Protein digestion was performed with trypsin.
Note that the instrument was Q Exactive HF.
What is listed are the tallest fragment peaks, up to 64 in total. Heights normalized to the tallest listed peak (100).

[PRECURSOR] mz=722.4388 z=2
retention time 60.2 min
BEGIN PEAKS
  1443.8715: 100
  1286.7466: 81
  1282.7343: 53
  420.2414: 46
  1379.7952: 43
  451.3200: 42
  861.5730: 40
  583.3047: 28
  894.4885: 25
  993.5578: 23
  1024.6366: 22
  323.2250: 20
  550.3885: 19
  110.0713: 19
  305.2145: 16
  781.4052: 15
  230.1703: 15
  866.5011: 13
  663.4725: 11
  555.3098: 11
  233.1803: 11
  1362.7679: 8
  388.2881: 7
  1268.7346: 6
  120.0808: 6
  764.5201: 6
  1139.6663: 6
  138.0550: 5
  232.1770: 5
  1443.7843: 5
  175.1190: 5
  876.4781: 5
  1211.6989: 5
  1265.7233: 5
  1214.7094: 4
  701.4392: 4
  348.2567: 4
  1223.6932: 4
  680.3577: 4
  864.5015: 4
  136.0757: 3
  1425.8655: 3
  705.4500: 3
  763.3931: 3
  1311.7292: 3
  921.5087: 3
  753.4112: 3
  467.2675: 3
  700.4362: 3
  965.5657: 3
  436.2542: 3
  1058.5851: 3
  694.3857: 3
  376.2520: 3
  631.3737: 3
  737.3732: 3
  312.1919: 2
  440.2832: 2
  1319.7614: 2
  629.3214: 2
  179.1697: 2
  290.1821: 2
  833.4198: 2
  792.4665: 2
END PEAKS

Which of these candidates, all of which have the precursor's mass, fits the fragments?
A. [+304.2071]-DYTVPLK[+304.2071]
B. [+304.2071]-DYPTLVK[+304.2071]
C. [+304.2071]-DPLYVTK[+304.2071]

B, [+304.2071]-DYPTLVK[+304.2071]. Ion types: b and y; matched: 6 for A, 12 for B and 4 for C.

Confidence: firm, 99%
Fragment ions: 136.0757: Y immonium, 305.2145: whole tag, 312.1919: internal-PTL, 420.2414: b1, 451.3200: y1, 550.3885: y2, 555.3098: a2, 583.3047: b2, 663.4725: y3, 680.3577: b3, 753.4112: a4, 763.3931: b4-H2O, 764.5201: y4, 781.4052: b4, 861.5730: y5, 876.4781: b5-H2O, 894.4885: b5, 965.5657: a6, 993.5578: b6, 1024.6366: y6, 1443.8715: p